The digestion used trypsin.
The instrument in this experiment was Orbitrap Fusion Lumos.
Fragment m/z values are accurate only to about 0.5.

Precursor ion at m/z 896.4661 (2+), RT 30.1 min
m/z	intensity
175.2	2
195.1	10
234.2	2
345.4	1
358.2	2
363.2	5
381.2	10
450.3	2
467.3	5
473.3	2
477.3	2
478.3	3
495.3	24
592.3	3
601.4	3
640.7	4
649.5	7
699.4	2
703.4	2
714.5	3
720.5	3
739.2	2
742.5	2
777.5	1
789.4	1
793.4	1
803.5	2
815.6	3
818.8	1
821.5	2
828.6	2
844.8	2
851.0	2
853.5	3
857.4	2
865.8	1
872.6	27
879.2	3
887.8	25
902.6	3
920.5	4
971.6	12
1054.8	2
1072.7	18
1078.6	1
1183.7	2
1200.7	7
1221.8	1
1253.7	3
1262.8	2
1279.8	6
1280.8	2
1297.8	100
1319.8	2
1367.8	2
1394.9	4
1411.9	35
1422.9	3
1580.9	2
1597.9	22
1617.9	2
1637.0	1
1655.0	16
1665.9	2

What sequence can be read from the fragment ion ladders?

The precursor ion (m/z 896.4661, charge 2+) has a neutral mass of 1790.918 Da.

The y series goes from the C-terminus, and its starting value is water plus a proton (19.018):
y1 175.2: +156.2 = R
y3 345.4: +170.2 = a mass that would fit A + V, or G + L/I
y4 473.3: +127.9 = K/Q
y5 601.4: +128.1 = K/Q
y6 714.5: +113.1 = L/I
y7 815.6: +101.1 = T
y8 872.6: +57.0 = G
y9 971.6: +99.0 = V
y10 1072.7: +101.1 = T
y11 1200.7: +128.0 = K/Q
y12 1297.8: +97.1 = P
y13 1411.9: +114.1 = N
y14 1597.9: +186.0 = W
y15 1655.0: +57.1 = G
Mass difference, last y ion to MH+: 136.9 = H

In the b series, reading runs from the N-terminus and begins at a proton (1.007):
b2 195.1: +194.1 = a mass that would fit G + H, or P + P
b3 381.2: +186.1 = W
b4 495.3: +114.1 = N
b5 592.3: +97.0 = P
b6 720.5: +128.2 = K/Q
b7 821.5: +101.0 = T
b8 920.5: +99.0 = V
b10 1078.6: +158.1 = a mass that would fit A + S, or G + T
b(n) 1617.9: +539.3 = residues left unassigned
Going from the last b ion to the whole peptide (MH+ minus water): 156.0 = R

Result: HGWNP(K/Q)TVGTL(K/Q)(K/Q)[170.2]R, incomplete where a mass is shown. Leu and Ile weigh the same, so both are written L.

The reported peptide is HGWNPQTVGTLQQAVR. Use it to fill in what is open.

AV weighs 170.106, for the gap of 170.2.
Whole peptide: calculated 1790.918 Da, measured 1790.918.

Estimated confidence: secure, 99%
Fragment annotation: 175.2: y1; 195.1: b2; 345.4: y3; 363.2: b3-H2O; 381.2: b3; 467.3: a4; 473.3: y4; 477.3: b4-H2O; 478.3: b4-NH3; 495.3: b4; 592.3: b5; 601.4: y5; 649.5: y12++; 714.5: y6; 720.5: b6; 803.5: b7-H2O; 815.6: y7; 821.5: b7; 872.6: y8; 887.8: parent-H2O++; 902.6: b8-H2O; 920.5: b8; 971.6: y9; 1072.7: y10; 1078.6: b10; 1183.7: y11-NH3; 1200.7: y11; 1279.8: y12-H2O; 1297.8: y12; 1394.9: y13-NH3; 1411.9: y13; 1580.9: y14-NH3; 1597.9: y14; 1617.9: b15; 1637.0: y15-H2O; 1655.0: y15